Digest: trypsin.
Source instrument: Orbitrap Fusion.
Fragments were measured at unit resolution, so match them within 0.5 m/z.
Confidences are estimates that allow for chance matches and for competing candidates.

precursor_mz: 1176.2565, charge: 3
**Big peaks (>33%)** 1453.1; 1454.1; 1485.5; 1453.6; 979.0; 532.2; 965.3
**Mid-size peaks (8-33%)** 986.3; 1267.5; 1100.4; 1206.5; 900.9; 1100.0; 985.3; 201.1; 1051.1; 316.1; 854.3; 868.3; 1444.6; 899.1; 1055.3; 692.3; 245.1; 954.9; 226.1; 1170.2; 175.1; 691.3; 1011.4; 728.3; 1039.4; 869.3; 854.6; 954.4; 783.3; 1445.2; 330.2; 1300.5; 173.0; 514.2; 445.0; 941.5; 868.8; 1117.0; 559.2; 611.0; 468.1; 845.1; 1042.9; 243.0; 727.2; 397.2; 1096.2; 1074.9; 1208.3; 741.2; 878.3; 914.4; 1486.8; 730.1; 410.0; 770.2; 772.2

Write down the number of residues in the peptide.
31 residues in total.

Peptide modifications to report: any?
Yes. Reportable: oxidation on M16.

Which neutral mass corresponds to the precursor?
Mass (neutral) 3525.748 Da, computed as (m/z − 1.00728) × 3.

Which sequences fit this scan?
SLDELPQFWNVLIGDM(+15.99)SLVGTRPPTPDEVER
Estimated confidence: 99%

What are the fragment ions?
- a2, 173.0
- y1, 175.1
- b2, 201.1
- b3, 316.1
- b4, 445.0
- y4-H2O, 514.2
- y4, 532.2
- y6-NH3 or y13²⁺, 727.2
- b7, 783.3
- y16²⁺, 900.9
- y18²⁺, 986.3
- y9, 1039.4
- y19²⁺, 1042.9
- y20²⁺, 1100.0
- p-H2O³⁺, 1170.2
- y22²⁺, 1206.5
- y26²⁺, 1485.5